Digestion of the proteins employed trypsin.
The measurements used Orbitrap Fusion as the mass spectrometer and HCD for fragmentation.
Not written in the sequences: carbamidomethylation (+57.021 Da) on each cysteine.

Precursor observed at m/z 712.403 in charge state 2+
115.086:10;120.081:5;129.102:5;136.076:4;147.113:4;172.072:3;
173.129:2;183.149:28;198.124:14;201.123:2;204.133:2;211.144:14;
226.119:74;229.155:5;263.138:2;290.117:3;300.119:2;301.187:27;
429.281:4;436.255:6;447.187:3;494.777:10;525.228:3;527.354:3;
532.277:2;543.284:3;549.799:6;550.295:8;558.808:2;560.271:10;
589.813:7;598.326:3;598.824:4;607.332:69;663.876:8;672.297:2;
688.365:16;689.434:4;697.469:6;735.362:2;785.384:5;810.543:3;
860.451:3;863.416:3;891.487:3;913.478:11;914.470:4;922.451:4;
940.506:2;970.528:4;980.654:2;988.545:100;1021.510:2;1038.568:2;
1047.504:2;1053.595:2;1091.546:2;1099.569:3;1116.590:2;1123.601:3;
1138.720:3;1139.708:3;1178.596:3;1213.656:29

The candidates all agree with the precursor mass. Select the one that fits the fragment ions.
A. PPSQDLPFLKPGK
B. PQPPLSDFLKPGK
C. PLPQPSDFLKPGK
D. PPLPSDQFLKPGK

Result: C, PLPQPSDFLKPGK. Tally of matched b and y ions: 9 for A, 10 for B, 15 for C and 10 for D.

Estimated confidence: 99%
Ion assignments: 120.081 [F immonium] | 129.102 [y(1)-H2O] | 147.113 [y(1)] | 183.149 [a(2)] | 198.124 [int(PQ-CO)] | 204.133 [y(2)] | 211.144 [b(2)] | 226.119 [int(PQ)] | 300.119 [int(PSD)] | 301.187 [y(3)] | 429.281 [y(4)] | 436.255 [b(4)] | 447.187 [int(PSDF)] | 494.777 [y(9)^2] | 525.228 [int(PQPSD)] | 549.799 [y(10)-H2O^2] | 550.295 [y(10)-NH3^2] | 558.808 [y(10)^2] | 560.271 [int(PSDFL)] | 598.326 [y(11)-H2O^2] | 598.824 [y(11)-NH3^2] | 607.332 [y(11)^2] | 663.876 [y(12)^2] | 672.297 [int(PQPSDF)] | 688.365 [int(PSDFLK)] | 689.434 [y(6)] | 735.362 [b(7)] | 891.487 [y(8)] | 970.528 [y(9)-H2O] | 988.545 [y(9)] | 1099.569 [y(10)-NH3] | 1213.656 [y(11)]